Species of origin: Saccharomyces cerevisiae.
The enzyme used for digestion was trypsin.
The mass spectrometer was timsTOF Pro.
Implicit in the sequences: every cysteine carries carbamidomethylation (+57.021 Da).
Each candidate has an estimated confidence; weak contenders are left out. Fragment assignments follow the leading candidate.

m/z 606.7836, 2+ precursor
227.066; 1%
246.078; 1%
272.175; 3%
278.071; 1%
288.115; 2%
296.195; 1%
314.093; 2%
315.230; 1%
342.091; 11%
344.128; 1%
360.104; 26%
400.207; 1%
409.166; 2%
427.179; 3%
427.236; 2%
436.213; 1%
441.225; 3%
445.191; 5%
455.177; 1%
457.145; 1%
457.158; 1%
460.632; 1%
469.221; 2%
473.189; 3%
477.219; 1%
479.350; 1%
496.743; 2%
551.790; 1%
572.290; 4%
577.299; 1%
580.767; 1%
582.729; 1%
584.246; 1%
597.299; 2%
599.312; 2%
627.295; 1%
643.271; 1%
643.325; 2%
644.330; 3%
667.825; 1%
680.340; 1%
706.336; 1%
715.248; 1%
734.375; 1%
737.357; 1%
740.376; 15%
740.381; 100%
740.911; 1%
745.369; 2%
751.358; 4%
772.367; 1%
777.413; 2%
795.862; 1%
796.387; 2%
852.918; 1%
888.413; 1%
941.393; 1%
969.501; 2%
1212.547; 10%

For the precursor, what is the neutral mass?
Taking the proton mass 1.00728 off the m/z and then multiplying by 2 gives 1211.553 Da.

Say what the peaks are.
272.175: y2; 572.290: y4; 643.325: y5; 740.381: y6; 427.236: y7²⁺; 360.104: b3; 473.189: b4; 941.393: b8; 441.225: y3-NH3; 227.066: b2-H2O; 342.091: b3-H2O; 455.177: b4-H2O; 445.191: a4; 469.221: int PANW

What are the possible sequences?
{"EDDIPANWPR": "very high"}